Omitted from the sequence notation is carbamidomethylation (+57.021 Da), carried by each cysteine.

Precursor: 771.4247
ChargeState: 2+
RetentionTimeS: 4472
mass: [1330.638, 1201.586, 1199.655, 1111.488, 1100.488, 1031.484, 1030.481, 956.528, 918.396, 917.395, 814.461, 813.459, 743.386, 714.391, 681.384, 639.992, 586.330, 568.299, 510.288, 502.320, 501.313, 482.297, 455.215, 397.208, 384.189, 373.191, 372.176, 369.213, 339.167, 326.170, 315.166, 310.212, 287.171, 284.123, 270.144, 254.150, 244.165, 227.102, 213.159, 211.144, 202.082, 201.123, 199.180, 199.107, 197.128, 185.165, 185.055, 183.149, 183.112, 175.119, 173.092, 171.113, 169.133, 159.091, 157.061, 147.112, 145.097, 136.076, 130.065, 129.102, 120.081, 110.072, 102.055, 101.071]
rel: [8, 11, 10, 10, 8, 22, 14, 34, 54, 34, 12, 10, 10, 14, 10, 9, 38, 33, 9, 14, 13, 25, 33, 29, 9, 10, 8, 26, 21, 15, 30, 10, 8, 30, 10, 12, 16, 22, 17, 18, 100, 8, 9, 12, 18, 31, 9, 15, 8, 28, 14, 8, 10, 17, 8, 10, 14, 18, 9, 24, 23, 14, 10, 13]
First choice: SNIASIPVEELIEK
Match probability: 75%
Observed mass: 1540.835 Da
Peak assignments: 102.06 = imm E, 129.10 = y1-H2O, 147.11 = y1, 185.06 = b2-NH3, 202.08 = b2, 287.17 = a3, 310.21 = int. IPV, 315.17 = b3, 326.17 = int. PVE, 369.21 = int. ASIP, 372.18 = int. EEL, 455.22 = int. PVEE, 502.32 = y4, 568.30 = int. PVEEL, 681.38 = int. PVEELI, 743.39 = y6-NH3, 956.53 = y8

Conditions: Derived from Arabidopsis thaliana. Recorded for this sample: genotype: FER-GFP transgenic; treatment: FER-GFP pull-down. Enzymatic digestion was performed using trypsin. MS/MS on Q Exactive Plus, fragmentation by HCD.